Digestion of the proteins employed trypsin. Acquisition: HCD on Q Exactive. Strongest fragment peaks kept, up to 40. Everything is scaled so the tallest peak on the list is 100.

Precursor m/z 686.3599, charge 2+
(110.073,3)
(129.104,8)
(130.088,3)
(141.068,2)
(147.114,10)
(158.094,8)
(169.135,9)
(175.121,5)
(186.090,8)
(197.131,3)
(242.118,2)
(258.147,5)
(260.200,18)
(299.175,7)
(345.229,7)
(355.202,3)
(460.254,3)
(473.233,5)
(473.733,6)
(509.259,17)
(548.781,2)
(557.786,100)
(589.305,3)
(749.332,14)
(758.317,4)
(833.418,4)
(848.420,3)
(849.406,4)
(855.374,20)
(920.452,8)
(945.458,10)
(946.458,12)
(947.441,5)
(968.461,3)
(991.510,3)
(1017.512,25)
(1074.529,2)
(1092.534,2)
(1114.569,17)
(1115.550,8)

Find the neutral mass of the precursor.
Applying (m/z − 1.00728) × 2 yields 1370.705 Da.

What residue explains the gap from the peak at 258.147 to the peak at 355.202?
The spacing of 97.055 matches proline (P), whose residue mass is 97.053.

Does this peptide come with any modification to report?
No, nothing to report.

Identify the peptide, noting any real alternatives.
SGLPPSGSWQDLK
Posterior probability: 0.99

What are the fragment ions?
147.114: y1 | 260.200: y2 | 833.418: y7 | 920.452: y8 | 1017.512: y9 | 509.259: y9 2+ | 1114.569: y10 | 557.786: y10 2+ | 258.147: b3 | 355.202: b4 | 129.104: y1-H2O | 130.088: y1-NH3 | 548.781: y10-H2O 2+ | 242.118: int PSG

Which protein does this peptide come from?
Serine/arginine-rich splicing factor 1 (SRSF1, Q07955), residues 126 to 138; number of other genes with the same peptide: 1.

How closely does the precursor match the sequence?
The mass error is +16.2 ppm, as the calculated m/z is 686.3488.